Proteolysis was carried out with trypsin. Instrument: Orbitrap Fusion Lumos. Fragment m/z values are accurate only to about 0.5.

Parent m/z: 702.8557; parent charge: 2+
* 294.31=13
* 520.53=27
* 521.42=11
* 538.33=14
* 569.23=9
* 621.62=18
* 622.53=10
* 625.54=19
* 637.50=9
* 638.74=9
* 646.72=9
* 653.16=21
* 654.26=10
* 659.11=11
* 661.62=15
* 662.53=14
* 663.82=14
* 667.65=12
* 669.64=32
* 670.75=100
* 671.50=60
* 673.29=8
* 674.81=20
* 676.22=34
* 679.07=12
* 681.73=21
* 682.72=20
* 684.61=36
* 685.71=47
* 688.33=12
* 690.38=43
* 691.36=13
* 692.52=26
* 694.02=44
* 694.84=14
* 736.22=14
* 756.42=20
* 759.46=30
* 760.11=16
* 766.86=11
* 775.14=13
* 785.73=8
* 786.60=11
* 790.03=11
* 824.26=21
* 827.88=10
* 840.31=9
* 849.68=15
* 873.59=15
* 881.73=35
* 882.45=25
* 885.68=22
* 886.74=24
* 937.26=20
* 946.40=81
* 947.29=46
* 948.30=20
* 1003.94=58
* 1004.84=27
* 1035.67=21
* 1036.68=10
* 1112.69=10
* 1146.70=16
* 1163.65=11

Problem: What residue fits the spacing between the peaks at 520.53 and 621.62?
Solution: Taking the difference yields 101.09, in agreement with threonine (T), residue mass 101.05.

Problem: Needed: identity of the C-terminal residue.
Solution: It is lysine (K).

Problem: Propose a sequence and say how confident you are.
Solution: {"LKQGEEVTPEM[+15.9949]K": "99%"}

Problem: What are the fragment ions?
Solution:
mz,ion
294.31,y(2)+
520.53,y(4)+
621.62,y(5)+
849.68,y(7)+
1035.67,y(9)+
1163.65,y(10)+
646.72,y(11)++
685.71,b(6)+
885.68,b(8)+
1146.70,y(10)-NH3+
694.02,parent-H2O++
521.42,y(4)+ isotope
1036.68,y(9)+ isotope

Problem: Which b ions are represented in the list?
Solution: b6 and b8.

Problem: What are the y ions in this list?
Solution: y2, y4, y5, y7, y9, y10 and y11.